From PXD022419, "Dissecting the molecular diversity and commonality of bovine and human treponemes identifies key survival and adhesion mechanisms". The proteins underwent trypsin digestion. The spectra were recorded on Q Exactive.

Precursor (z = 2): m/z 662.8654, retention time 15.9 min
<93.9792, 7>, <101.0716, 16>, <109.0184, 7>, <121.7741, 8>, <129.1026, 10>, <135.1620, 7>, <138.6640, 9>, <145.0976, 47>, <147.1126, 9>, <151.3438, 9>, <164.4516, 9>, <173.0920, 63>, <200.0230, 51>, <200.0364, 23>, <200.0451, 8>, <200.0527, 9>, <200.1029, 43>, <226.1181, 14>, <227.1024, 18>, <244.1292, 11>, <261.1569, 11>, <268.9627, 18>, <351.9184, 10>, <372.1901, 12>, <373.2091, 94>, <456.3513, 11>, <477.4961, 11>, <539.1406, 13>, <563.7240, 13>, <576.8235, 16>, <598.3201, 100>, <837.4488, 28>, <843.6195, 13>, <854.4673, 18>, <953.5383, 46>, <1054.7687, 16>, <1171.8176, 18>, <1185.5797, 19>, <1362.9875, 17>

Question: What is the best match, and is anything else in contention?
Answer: TAAQVQKPQPEK
How sure: 99%

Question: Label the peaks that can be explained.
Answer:
  147.1126 y1
  373.2091 y3
  598.3201 y5
  854.4673 y7
  953.5383 y8
  576.8235 y10++
  173.0920 b2
  244.1292 b3
  372.1901 b4
  129.1026 y1-H2O
  837.4488 y7-NH3
  226.1181 b3-H2O
  145.0976 a2
  200.1029 int. AQ
  227.1024 int. PE
  101.0716 imm Q

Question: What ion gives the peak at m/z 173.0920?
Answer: Ion b2 is the peak at m/z 173.0920: the first 2 residues (TA), charge 1+.